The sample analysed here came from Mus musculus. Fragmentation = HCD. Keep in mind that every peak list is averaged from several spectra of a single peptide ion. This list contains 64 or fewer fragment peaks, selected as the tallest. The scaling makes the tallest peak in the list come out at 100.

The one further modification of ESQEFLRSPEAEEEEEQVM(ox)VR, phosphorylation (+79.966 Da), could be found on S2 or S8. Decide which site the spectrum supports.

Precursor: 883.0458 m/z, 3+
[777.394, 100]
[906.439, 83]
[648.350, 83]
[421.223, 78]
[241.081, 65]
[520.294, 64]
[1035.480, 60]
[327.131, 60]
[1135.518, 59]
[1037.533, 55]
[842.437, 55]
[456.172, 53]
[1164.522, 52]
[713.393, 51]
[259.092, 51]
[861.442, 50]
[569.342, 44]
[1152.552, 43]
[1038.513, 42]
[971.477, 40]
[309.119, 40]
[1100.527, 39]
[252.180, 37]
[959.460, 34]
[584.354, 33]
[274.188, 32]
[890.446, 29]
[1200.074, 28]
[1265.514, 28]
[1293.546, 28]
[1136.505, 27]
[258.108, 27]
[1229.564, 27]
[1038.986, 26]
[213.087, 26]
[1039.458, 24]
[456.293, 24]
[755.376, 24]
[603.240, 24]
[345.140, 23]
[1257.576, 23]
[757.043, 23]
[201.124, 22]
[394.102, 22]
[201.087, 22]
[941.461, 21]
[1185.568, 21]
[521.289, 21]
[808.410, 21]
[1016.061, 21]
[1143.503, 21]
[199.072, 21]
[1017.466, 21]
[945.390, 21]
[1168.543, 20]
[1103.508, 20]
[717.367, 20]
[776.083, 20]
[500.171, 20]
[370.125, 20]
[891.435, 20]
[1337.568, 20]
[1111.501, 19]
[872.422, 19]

Modification at S8 explains b3 at 345.140 and b7 at 890.446; modification at S2 does not. So it is S8: ESQEFLRS(ph)PEAEEEEEQVM(ox)VR.

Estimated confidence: 98%
Annotated peaks: 274.188 = y2, 421.223 = y3, 520.294 = y4, 648.350 = y5, 777.394 = y6, 906.439 = y7, 1035.480 = y8, 1164.522 = y9, 345.140 = b3, 890.446 = b7, 456.293 = y4-CH4SO, 584.354 = y5-CH4SO, 713.393 = y6-CH4SO, 842.437 = y7-CH4SO, 971.477 = y8-CH4SO, 1017.466 = y8-H2O, 1100.527 = y9-CH4SO, 1229.564 = y10-CH4SO, 199.072 = b2-H2O, 327.131 = b3-H2O, 456.172 = b4-H2O, 603.240 = b5-H2O, 872.422 = b7-H2O, 959.460 = b8-H3PO4, 1185.568 = b10-H3PO4, 1265.514 = b10-H2O, 201.087 = EA internal, 241.081 = EE-H2O internal, 258.108 = QE internal, 259.092 = EE internal, 394.102 = S(ph)PE internal, 521.289 = y4 13C, 891.435 = b7 13C